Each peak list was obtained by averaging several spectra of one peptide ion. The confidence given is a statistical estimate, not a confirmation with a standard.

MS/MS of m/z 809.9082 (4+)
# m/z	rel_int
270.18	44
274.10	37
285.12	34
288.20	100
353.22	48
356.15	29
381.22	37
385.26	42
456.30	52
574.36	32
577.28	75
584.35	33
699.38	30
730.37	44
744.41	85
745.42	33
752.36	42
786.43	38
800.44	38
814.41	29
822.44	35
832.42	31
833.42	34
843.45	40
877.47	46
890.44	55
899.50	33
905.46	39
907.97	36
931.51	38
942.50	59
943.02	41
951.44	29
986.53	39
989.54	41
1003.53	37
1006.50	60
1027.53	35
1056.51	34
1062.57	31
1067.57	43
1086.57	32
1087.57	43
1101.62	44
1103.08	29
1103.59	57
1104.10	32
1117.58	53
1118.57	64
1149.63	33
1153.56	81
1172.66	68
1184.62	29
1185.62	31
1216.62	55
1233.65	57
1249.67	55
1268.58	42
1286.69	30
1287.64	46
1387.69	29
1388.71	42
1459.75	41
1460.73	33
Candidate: SVDPNTASPYASYLQYGHIAGIDEILEGKK
Match confidence: good
Calculated mass: 3235.6037 Da | Bond coverage: 10 of 29 | From protein: Periplasmic oligopeptide-binding protein OppA (oppA, P23843) | Protein positions: 126-155 | Order not shown by the fragments: S1-S8, S12-Y13, L14-I19, G21-I22, D23-I25, E27-K30
Ions assigned:
ion	m/z
y5	574.36
y22(3+)	822.44
y16-NH3(2+)	877.47
y8	931.51
y17(2+)	942.50
y17(2+) M+1	943.02
y19(2+)	1067.57
y10	1101.62
y20(2+)	1103.08
y20(2+) M+1	1103.59
y20(2+) M+2	1104.10
b22(2+)	1153.56
y11	1172.66
y21(2+)	1184.62
b26(2+)	1388.71
y27-NH3(2+)	1459.75

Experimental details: Species sampled: Escherichia coli. Fragmentation type: HCD.